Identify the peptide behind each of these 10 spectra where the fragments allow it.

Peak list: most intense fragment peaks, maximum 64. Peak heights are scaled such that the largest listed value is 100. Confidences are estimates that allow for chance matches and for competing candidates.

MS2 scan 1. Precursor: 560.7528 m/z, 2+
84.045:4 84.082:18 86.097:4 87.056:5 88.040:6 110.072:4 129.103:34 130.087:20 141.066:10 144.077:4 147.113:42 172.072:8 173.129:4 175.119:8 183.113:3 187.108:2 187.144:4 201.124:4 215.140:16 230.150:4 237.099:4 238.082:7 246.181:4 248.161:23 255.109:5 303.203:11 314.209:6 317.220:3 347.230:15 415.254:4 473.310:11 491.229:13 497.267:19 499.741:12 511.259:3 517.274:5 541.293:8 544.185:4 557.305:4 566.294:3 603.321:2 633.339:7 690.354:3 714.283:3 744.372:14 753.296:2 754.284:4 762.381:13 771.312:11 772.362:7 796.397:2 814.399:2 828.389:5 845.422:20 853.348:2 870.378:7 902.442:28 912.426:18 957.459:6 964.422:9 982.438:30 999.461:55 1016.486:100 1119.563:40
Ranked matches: no confident match

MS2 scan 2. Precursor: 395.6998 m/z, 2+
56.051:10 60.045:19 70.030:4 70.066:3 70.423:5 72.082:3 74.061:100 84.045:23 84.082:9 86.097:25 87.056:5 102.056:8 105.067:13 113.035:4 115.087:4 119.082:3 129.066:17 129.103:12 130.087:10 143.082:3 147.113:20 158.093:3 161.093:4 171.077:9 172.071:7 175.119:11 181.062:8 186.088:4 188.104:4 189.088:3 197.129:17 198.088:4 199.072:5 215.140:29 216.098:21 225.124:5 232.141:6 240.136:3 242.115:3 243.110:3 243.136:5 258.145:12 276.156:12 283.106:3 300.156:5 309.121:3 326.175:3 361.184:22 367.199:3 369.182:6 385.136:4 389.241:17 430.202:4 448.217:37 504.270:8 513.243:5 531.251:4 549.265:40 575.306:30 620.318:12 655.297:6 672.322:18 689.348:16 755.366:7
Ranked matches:
* TNADLEK	98%
Elemental formula: C32H55N9O14 | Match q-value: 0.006 | Taxon: Enterobacter cloacae
Assignments: {"74.061": "a_1", "84.045": "imm E-H2O", "84.082": "imm K-NH3", "86.097": "imm L/I", "87.056": "imm N", "102.056": "imm E", "129.103": "y_1-H2O", "130.087": "y_1-NH3", "147.113": "y_1", "158.093": "internal NA-CO", "186.088": "internal NA", "188.104": "a_2", "198.088": "b_2-H2O", "199.072": "b_2-NH3", "215.140": "internal LE-CO", "216.098": "b_2", "225.124": "internal LE-H2O", "243.136": "internal LE", "258.145": "y_2-H2O", "276.156": "y_2", "300.156": "internal ADL", "385.136": "b_4-NH3", "389.241": "y_3", "504.270": "y_4", "575.306": "y_5", "672.322": "y_6-NH3", "689.348": "y_6"}

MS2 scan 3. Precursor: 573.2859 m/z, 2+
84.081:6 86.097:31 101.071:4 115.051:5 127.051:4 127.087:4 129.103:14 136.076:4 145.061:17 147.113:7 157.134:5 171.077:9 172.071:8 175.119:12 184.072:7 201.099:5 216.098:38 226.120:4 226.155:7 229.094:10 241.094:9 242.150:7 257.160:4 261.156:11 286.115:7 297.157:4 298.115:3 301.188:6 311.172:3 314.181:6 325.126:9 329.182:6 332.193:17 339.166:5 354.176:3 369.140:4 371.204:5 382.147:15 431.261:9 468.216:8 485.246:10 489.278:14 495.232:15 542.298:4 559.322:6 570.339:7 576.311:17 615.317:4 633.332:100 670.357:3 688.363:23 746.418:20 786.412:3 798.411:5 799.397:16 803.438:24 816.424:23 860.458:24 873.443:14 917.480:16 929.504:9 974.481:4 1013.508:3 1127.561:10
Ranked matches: no peptide assigned

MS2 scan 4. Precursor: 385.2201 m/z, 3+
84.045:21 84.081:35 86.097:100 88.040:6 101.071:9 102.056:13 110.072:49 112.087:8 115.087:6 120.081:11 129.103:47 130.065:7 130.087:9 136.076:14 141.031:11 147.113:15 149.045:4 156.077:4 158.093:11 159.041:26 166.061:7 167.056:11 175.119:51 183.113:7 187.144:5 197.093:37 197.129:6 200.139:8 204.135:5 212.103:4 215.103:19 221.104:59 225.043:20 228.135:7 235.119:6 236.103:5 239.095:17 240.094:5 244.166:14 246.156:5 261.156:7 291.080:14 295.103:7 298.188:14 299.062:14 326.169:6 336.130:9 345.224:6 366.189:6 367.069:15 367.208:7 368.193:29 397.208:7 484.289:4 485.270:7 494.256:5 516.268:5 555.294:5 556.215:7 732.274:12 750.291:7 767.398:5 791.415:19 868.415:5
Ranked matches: unidentified

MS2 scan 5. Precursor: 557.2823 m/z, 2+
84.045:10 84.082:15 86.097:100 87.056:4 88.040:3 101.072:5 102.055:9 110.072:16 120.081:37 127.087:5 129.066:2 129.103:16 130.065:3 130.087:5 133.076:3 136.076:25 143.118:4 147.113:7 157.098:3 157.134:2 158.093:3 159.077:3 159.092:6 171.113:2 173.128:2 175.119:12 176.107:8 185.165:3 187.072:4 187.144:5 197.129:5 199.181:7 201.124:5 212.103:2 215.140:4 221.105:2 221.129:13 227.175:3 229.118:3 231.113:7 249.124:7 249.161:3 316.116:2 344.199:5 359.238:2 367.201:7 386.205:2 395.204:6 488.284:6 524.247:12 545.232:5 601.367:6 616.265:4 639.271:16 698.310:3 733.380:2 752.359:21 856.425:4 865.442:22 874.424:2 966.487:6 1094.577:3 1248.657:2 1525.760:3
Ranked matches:
* FTLLDEGYR	99%
Elemental formula: C51H76N12O16 | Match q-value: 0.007 | Taxon: Enterobacter cloacae
Assignments: {"84.045": "imm E-H2O", "86.097": "imm L/I", "88.040": "imm D", "102.055": "imm E", "120.081": "imm F", "136.076": "imm Y", "158.093": "y_1-NH3", "159.077": "internal EG-CO", "175.119": "y_1", "187.072": "internal EG", "187.144": "internal TL-CO", "197.129": "internal TL-H2O", "199.181": "internal LL-CO", "201.124": "internal LD-CO", "215.140": "internal TL", "221.129": "a_2", "227.175": "internal LL", "229.118": "internal LD", "231.113": "b_2-H2O", "249.124": "b_2", "344.199": "b_3-H2O", "395.204": "y_3", "524.247": "y_4", "639.271": "y_5", "752.359": "y_6", "865.442": "y_7", "966.487": "y_8"}

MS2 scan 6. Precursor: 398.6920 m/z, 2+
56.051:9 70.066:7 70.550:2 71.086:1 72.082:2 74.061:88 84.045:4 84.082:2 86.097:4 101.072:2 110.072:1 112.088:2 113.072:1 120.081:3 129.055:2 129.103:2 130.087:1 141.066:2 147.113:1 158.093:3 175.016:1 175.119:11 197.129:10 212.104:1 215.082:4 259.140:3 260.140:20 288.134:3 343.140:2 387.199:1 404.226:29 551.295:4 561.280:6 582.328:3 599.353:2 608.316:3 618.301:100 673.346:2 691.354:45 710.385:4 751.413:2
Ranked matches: no confident match

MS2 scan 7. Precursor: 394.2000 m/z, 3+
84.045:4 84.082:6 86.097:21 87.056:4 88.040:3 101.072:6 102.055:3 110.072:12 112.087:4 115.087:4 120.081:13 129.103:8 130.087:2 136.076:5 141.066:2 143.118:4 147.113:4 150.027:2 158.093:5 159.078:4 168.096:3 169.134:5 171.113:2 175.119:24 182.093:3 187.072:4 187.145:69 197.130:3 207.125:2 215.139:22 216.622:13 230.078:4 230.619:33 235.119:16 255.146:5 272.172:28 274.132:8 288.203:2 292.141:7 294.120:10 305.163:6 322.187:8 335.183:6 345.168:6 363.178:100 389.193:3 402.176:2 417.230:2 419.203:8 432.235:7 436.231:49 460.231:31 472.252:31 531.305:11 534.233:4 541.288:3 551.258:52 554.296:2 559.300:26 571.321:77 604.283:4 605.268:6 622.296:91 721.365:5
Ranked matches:
* PHGAPVADNFR	90%
Elemental formula: C52H77N17O15
Assignments: {"87.056": "imm N", "88.040": "imm D", "110.072": "imm H", "112.087": "imm R-NH3", "120.081": "imm F", "143.118": "internal VA-CO", "158.093": "y_1-NH3", "159.078": "internal AD-CO", "169.134": "internal PV-CO", "171.113": "internal VA", "175.119": "y_1", "182.093": "b_4(2+)", "187.072": "internal AD", "197.130": "internal PV", "207.125": "a_2", "230.078": "internal DN", "230.619": "b_5(2+)", "235.119": "b_2", "274.132": "b_3-H2O", "292.141": "b_3", "305.163": "y_2-NH3", "322.187": "y_2", "335.183": "a_4", "345.168": "b_4-H2O", "363.178": "b_4", "419.203": "y_3-NH3", "432.235": "a_5", "436.231": "y_3", "460.231": "b_5", "531.305": "a_6", "534.233": "y_4-NH3", "541.288": "b_6-H2O", "551.258": "y_4", "559.300": "b_6", "604.283": "y_5-H2O", "605.268": "y_5-NH3", "622.296": "y_5", "721.365": "y_6"}

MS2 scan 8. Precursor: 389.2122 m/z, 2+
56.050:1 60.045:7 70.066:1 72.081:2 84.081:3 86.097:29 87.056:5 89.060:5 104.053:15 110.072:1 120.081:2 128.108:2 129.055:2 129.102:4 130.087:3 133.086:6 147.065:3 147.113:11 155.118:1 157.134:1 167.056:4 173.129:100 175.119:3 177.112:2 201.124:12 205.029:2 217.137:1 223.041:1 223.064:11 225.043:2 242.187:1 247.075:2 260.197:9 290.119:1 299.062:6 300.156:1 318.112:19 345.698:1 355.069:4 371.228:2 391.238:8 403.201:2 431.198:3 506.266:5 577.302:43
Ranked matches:
* SLADMIK	95%
Elemental formula: C33H60N8O11S | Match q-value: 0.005 | Taxon: Enterobacter cloacae
Assignments: {"60.045": "a_1", "84.081": "imm K-NH3", "86.097": "imm L/I", "104.053": "imm M", "129.102": "y_1-H2O", "130.087": "y_1-NH3", "147.113": "y_1", "173.129": "a_2", "201.124": "b_2", "242.187": "y_2-H2O", "247.075": "internal DM", "260.197": "y_2", "300.156": "internal LAD", "318.112": "internal ADM", "345.698": "y_6(2+)", "391.238": "y_3", "431.198": "internal LADM", "506.266": "y_4", "577.302": "y_5"}

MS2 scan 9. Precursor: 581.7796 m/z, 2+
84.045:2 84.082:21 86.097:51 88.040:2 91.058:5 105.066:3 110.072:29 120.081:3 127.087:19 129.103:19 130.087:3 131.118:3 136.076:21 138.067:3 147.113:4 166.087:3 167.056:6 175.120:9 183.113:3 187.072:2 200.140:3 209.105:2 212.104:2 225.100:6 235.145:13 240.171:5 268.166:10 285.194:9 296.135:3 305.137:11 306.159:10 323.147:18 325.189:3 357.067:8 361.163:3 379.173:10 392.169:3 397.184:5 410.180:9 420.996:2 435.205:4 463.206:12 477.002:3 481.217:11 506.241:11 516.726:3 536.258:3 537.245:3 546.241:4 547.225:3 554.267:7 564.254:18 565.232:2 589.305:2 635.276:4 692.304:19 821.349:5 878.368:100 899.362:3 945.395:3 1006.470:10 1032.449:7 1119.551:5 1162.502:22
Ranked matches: no peptide assigned

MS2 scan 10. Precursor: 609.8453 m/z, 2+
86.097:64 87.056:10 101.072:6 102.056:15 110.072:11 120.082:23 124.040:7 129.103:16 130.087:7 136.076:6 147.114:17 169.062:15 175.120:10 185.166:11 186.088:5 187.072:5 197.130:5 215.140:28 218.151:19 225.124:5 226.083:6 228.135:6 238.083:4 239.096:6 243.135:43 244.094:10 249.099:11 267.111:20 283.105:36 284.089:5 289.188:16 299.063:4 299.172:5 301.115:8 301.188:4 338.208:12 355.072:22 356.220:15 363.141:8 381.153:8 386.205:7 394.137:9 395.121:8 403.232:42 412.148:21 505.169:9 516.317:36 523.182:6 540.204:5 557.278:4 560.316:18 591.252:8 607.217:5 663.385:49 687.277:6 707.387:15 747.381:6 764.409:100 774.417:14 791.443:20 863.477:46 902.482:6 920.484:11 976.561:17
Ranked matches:
* ELLVGFGTQVR	98%
Elemental formula: C55H91N15O16 | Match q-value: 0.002 | Taxon: Enterobacter cloacae
Assignments: {"86.097": "imm L/I", "101.072": "imm Q", "102.056": "a_1", "120.082": "imm F", "175.120": "y_1", "215.140": "a_2", "225.124": "b_2-H2O", "228.135": "internal QV", "243.135": "b_2", "338.208": "b_3-H2O", "356.220": "b_3", "386.205": "internal GTQV", "560.316": "y_5", "707.387": "y_6", "747.381": "y_7-NH3", "764.409": "y_7", "863.477": "y_8", "976.561": "y_9"}

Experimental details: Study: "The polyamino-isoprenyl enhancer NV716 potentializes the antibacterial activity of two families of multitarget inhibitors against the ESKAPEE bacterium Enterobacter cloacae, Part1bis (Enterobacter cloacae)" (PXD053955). Source species: Enterobacter cloacae. The digest was prepared with trypsin. Instrument used: Q Exactive Plus. The software merged each recognised isotope cluster into one peak at charge 1.